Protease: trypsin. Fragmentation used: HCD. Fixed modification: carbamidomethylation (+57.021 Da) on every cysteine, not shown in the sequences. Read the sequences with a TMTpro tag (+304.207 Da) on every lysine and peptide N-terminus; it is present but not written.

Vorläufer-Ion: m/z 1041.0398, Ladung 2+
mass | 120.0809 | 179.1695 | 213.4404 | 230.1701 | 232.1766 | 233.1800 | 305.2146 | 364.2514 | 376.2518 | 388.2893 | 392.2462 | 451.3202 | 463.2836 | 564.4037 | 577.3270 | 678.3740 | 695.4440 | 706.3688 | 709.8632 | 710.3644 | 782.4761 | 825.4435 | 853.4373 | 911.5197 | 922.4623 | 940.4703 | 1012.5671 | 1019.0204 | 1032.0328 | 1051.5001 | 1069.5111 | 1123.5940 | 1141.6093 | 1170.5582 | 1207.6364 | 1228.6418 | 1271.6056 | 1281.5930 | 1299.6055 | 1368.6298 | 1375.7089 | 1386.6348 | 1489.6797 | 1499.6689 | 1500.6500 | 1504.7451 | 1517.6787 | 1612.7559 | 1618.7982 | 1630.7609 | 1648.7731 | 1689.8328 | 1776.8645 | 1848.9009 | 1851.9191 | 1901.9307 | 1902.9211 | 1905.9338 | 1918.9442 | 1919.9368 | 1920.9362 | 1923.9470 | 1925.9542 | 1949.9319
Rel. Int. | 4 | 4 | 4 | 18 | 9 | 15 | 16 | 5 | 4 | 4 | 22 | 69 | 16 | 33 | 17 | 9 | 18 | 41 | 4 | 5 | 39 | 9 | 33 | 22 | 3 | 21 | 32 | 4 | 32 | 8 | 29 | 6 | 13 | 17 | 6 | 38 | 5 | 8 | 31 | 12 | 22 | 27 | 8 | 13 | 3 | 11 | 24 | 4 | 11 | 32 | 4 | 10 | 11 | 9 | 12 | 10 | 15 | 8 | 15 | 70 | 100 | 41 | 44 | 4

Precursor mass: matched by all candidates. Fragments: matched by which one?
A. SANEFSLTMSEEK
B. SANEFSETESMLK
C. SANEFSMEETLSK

SANEFSETESMLK, labeled B. Matched fragment ions of the b and y series: 14 for A, 24 for B and 14 for C.

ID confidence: 0.99
Identified fragments: y1+ = 451.3202, b4+ = 706.3688, y4+ = 782.4761, y8+ = 1228.6418, y2+ = 564.4037, b5+ = 853.4373, precursor-H2O++ = 1032.0328, y6+ = 1012.5671, b12+ = 1630.7609, b9+ = 1299.6055, b7+ = 1069.5111, b10+ = 1386.6348, b11+ = 1517.6787, y5+ = 911.5197, b1+ = 392.2462, y9+ = 1375.7089, b6+ = 940.4703, y3+ = 695.4440, b3+ = 577.3270, b8+ = 1170.5582, b2+ = 463.2836, whole tag = 305.2146, y7+ = 1141.6093, b11-H2O+ = 1499.6689, b10-H2O+ = 1368.6298, y11+ = 1618.7982, y10+ = 1504.7451, y12+ = 1689.8328, a5+ = 825.4435, a4+ = 678.3740, b7-H2O+ = 1051.5001, a11+ = 1489.6797, b9-H2O+ = 1281.5930, y7-H2O+ = 1123.5940, a9+ = 1271.6056, a1+ = 364.2514, b12-H2O+ = 1612.7559, imm F = 120.0809, b11-NH3+ = 1500.6500, b6-H2O+ = 922.4623